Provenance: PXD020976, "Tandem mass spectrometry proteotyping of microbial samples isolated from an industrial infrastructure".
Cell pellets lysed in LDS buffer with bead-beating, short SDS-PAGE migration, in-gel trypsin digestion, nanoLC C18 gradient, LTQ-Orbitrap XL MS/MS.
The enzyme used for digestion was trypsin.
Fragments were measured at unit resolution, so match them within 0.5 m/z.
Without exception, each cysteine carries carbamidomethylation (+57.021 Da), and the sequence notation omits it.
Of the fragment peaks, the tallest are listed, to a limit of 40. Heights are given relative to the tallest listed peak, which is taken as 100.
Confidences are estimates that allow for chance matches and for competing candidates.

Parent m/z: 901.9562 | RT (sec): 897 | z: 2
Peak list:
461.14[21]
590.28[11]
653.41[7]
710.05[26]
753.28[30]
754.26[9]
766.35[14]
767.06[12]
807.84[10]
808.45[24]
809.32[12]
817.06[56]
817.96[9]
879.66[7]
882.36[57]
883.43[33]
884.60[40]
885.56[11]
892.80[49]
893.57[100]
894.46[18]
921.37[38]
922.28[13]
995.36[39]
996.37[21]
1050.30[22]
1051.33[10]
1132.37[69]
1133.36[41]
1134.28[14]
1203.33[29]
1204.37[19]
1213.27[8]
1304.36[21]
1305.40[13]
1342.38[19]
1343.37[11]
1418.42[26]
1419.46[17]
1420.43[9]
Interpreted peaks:
461.14: y_4
590.28: y_5
653.41: b_7-H2O
710.05: y_12^2
753.28: y_6
754.26: y_6 isotope
766.35: y_13^2
817.06: y_14^2
882.36: y_7
883.43: y_7 isotope
892.80: precursor-H2O^2
921.37: b_9
922.28: b_9 isotope
995.36: y_8
996.37: y_8 isotope
1050.30: b_10
1051.33: b_10 isotope
1132.37: y_9
1133.36: y_9 isotope
1203.33: y_10
1204.37: y_10 isotope
1213.27: b_11
1304.36: y_11
1305.40: y_11 isotope
1342.38: b_12
1343.37: b_12 isotope
1418.42: y_12
1419.46: y_12 isotope
Possible sequences: {"GITINTAHIEYETANR": "99%"}
Formula: C77H123N23O27; Calculated monoisotopic mass: 1801.8959 Da; Mass error: +1.1 ppm; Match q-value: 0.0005